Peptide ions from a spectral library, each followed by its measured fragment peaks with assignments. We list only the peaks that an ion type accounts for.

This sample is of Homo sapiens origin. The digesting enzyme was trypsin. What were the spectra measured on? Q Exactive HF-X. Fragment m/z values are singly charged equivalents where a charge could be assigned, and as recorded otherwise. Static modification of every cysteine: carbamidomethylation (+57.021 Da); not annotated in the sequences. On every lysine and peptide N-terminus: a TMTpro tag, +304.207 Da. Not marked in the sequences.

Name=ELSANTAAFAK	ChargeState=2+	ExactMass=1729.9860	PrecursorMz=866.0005
m/z (Th),RA,annotation
120.081,13,immonium F
305.215,46,intact tag
406.263,16,a1
434.258,100,b1
451.321,91,y1
519.347,13,a2
522.359,59,y2
547.343,48,b2
606.379,7,a3
616.365,7,b3-H2O
634.375,55,b3
669.427,61,y3
677.416,11,a4
687.401,9,b4-H2O
705.411,32,b4
740.465,53,y4
811.502,28,y5
819.455,53,b5
892.508,11,a6
902.486,9,b6-H2O
912.552,20,y6
920.502,42,b6
963.552,8,a7
973.528,20,b7-H2O
991.540,62,b7
1026.597,17,y7
1045.554,7,b8-NH3
1062.578,80,b8
1097.632,15,y8
1181.651,7,a9
1184.661,15,y9
1191.633,6,b9-H2O
1209.646,39,b9
1280.683,23,b10
1297.747,13,y10
//
Estimated probability: 99%

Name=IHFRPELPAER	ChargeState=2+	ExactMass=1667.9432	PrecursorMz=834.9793
m/z (Th),RA,annotation
110.072,1,immonium H
112.087,2,immonium R-NH3
158.093,2,y1-NH3
175.119,21,y1
305.214,3,intact tag
390.304,3,a1
418.299,7,b1
455.225,2,y4-NH3
472.252,3,y4
555.358,3,b2
585.335,8,y5
702.428,1,b3
811.431,8,y7
825.974,2,precursor-H2O^2+
841.501,2,b4-NH3
858.527,3,b4
967.532,1,y8
1056.629,2,a6
1067.597,2,b6-NH3
1084.624,8,b6
1097.576,2,y9-NH3
1180.682,1,b7-NH3
1197.707,2,b7
1234.634,3,y10-NH3
1251.659,2,y10
1365.800,2,b9
1466.848,6,a10
1494.838,7,b10
1668.951,100,precursor
//
Estimated probability: 99%

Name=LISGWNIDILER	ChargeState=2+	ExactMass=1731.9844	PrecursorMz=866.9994
m/z (Th),RA,annotation
112.087,5,immonium R-NH3
158.093,7,y1-NH3
159.092,10,immonium W
175.119,60,y1
228.134,4,NI internal
287.135,8,y2-NH3
304.161,5,y2
305.214,26,intact tag
343.161,3,NID internal
390.304,27,a1
400.219,6,y3-NH3
417.246,8,y3
418.299,64,b1
445.183,4,SGWN internal
530.330,100,y4
531.383,20,b2
618.416,9,b3
628.331,5,y5-NH3
645.356,9,y5
675.437,12,b4
833.521,8,a5
855.457,5,y7-NH3
861.517,10,b5
872.485,4,y7
975.558,13,b6
1058.565,5,y8
1115.584,13,y9
1202.617,22,y10
1203.668,14,b8
1315.698,32,y11
1732.992,66,precursor
//
Estimated probability: 99%

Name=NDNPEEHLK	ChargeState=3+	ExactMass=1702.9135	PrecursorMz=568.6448
m/z (Th),RA,annotation
110.072,100,immonium H
199.108,6,PE-CO internal
223.156,8,HL-CO internal
227.103,11,PE internal
249.099,9,EH-H2O internal
251.150,7,HL internal
267.111,14,EH internal
305.214,17,intact tag
356.146,7,PEE internal
419.258,9,b1
451.321,69,y1
493.204,4,PEEH internal
534.286,31,b2
564.405,48,y2
648.329,71,b3
701.464,19,y3
745.383,6,b4
830.509,5,y4
846.433,8,a5
874.425,16,b5
975.474,5,a6
1003.467,26,b6
1056.603,9,y6
//
Estimated probability: 99%

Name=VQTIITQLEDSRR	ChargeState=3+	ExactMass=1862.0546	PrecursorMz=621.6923
m/z (Th),RA,annotation
112.087,17,immonium R-NH3
175.119,81,y1
209.630,45,y3^2+
215.139,7,TI internal
230.114,12,QT internal
267.144,9,y4^2+
325.186,11,QTI-H2O internal
343.198,7,QTI internal
376.289,7,a1
400.242,7,y3-H2O
401.226,16,y3-NH3
404.283,40,b1
418.253,27,y3
516.252,9,y4-NH3
532.343,41,b2
533.280,8,y4
615.379,41,b3-H2O
633.391,92,b3
645.296,11,y5-NH3
718.480,10,a4
728.465,12,b4-H2O
746.474,61,b4
758.379,15,y6-NH3
775.408,10,y6
859.559,13,b5
886.440,11,y7-NH3
986.501,10,y8-H2O
987.487,32,y8-NH3
1004.513,26,y8
1099.588,6,y9-H2O
1100.572,20,y9-NH3
1117.595,18,y9
1213.656,9,y10-NH3
1314.703,11,y11-NH3
1331.728,10,y11
1442.763,14,y12-NH3
1459.785,19,y12
1863.063,100,precursor
//
Estimated probability: 99%